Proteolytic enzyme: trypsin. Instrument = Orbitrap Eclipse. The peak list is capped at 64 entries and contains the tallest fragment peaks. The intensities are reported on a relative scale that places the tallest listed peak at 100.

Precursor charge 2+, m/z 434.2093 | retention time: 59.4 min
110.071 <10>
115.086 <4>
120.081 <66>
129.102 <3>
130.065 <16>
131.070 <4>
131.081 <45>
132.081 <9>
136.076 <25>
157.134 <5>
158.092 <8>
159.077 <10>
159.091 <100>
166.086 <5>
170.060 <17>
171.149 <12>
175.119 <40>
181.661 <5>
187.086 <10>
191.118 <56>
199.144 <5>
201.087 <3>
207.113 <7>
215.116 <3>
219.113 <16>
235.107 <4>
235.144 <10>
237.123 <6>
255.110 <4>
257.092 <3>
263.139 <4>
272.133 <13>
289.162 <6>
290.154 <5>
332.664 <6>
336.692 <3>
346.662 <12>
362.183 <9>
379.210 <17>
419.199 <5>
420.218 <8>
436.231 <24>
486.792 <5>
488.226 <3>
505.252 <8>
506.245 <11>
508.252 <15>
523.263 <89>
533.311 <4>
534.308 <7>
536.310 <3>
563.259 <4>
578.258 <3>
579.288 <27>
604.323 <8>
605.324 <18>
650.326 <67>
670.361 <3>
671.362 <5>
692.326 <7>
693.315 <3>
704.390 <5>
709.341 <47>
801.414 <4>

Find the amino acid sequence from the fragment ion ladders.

Charge 2+ and m/z 434.2093 put the neutral mass of the precursor at 866.404 Da.

y ladder, starting at 19.018 for water plus a proton, read from the C-terminus:
y1 175.119: +156.101 = R
y2 289.162: +114.043 = N
y3 436.231: +147.069 = F
y4 523.263: +87.032 = S
y5 709.341: +186.078 = W
From the last y ion up to MH+: 158.07 = a gap (could be A + S, or G + T, in either order)

These steps get as far as (158.07 Da)WSFNR, leaving the gaps open.

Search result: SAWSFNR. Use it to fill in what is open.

158.07: SA, 158.069 by calculation
The peptide's calculated mass is 866.404 Da.

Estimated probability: 99%
Fragment assignments: 175.12: y1 | 289.16: y2 | 436.23: y3 | 523.26: y4 | 709.34: y5 | 159.08: b2 | 158.09: y1-NH3 | 272.13: y2-NH3 | 419.20: y3-NH3 | 505.25: y4-H2O | 346.66: y5-NH3++ | 131.08: a2 | 207.11: internal SF-CO | 235.11: internal SF | 120.08: imm F | 159.09: imm W
Likely interfering peptide: AFAAEFGR/2 at m/z 434.72, with 219.11: b2 | 379.21: y3 | 508.25: y4 | 579.29: y5 | 650.33: y6